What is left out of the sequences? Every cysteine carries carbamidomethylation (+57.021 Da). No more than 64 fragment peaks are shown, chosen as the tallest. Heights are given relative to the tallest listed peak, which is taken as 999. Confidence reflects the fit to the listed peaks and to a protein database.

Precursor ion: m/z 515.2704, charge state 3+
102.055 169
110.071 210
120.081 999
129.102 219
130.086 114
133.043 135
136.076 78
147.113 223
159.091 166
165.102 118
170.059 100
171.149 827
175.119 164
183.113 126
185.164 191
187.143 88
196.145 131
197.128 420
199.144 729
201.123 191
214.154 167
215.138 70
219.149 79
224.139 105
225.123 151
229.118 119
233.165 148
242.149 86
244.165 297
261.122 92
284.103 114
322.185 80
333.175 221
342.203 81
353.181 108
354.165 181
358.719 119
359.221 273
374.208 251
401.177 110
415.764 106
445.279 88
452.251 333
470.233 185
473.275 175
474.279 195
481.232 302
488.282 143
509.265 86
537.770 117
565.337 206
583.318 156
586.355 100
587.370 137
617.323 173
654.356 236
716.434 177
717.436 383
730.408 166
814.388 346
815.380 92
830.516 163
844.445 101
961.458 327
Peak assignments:
147.113,y1 +K
333.175,y3 +GE
470.233,y4 +H
583.318,y5 +L
654.356,y6 +A
814.388,y7 +C
961.458,y8 +F
481.232,y8 2+
537.770,y9 2+ +I
242.149,b2 +QL
730.408,b6
129.102,y1-H2O
130.086,y1-NH3
224.139,b2-H2O
225.123,b2-NH3
353.181,b3-H2O
354.165,b3-NH3
452.251,b4-H2O
565.337,b5-H2O
214.154,a2
509.265,prec-H2O 3+
322.185,internal ALH
342.203,internal LEV
102.055,imm(E)
110.071,imm(H)
120.081,imm(F)
133.043,imm(C(cam))
What it could be:
1) QLEVIFCALHGEK, 0.99
Modifications: only the fixed ones
Chemical formula: C69H110N18O20S
Precursor mass error: +1.9 ppm
Matched intensity: 45%
Backbone bonds with an ion: 9 of 12
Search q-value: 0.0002
From protein: Tripartite motif-containing protein 6 (Trim6, Q8BGE7)
Protein positions: 91-103
Precursor neutral mass: 1542.789 Da
Stretches of unproven order: Q1-L2, E3-V4, G11-E12

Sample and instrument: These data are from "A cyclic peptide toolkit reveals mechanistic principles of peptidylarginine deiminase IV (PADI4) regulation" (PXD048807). This one is from Mus musculus. Sample details: strain: E14 mouse embryonic stem cells; material: cell lysate; genotype: stable expression of human PADI4; extract: cyclic peptide pull-down. Protease used: trypsin. Spectra were acquired by HCD fragmentation; the instrument was Q Exactive.